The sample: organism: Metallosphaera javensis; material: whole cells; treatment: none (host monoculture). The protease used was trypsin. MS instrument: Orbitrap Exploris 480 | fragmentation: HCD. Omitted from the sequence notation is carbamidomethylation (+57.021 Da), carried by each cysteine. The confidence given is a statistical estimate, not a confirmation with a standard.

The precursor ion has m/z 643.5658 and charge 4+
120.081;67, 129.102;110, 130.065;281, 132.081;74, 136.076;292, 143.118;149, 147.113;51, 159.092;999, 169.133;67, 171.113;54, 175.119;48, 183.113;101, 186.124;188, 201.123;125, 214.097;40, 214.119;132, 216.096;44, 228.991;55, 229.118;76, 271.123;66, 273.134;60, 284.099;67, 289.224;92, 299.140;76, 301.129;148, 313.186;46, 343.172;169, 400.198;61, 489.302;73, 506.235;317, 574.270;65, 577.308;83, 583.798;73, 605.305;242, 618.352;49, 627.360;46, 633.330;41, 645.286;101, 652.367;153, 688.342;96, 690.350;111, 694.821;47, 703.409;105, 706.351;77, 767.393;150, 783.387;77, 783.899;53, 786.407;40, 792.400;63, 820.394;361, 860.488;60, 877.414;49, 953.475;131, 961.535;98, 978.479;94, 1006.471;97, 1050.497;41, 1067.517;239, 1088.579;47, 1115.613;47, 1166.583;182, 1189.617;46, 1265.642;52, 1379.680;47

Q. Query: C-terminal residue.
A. Residue: lysine (K).

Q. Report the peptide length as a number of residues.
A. A total of 20 residues.

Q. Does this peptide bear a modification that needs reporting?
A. Yes. The peptide carries the following: methylation on K19.

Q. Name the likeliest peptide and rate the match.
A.
1. RADYVTNWWNVVNWDYAEK(+14.02)K [85%]

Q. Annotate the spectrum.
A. 129.10 (y1-H2O), 136.08 (imm. Y), 147.11 (y1), 159.09 (imm. W), 186.12 (NV-CO internal), 201.12 (y3-NH3^2), 214.12 (NV internal), 216.10 (TN internal), 273.13 (NW-CO internal), 289.22 (y2), 301.13 (NW internal), 313.19 (NVV internal), 343.17 (b3), 400.20 (WNV internal), 489.30 (y4), 506.24 (b4), 577.31 (a5), 583.80 (y9^2), 605.31 (b5), 633.33 (y10^2), 645.29 (b10-NH3^2), 652.37 (y5), 688.34 (b6-H2O), 690.35 (y11^2), 694.82 (b11-NH3^2), 706.35 (b6), 767.39 (y6), 783.39 (y12^2), 792.40 (a7), 820.39 (b7), 953.48 (y7), 978.48 (a8), 1006.47 (b8), 1050.50 (y8-NH3), 1067.52 (y8), 1166.58 (y9), 1265.64 (y10), 1379.68 (y11)

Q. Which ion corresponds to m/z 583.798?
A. mz=583.798; ion=y9^2; description=the last 9 residues (VNWDYAEKK), charge 2+

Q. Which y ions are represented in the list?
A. y1, y2, y4, y5, y6, y7, y8, y9, y10, y11 and y12.

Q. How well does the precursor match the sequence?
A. Computed m/z 643.5658, giving -0.1 ppm error.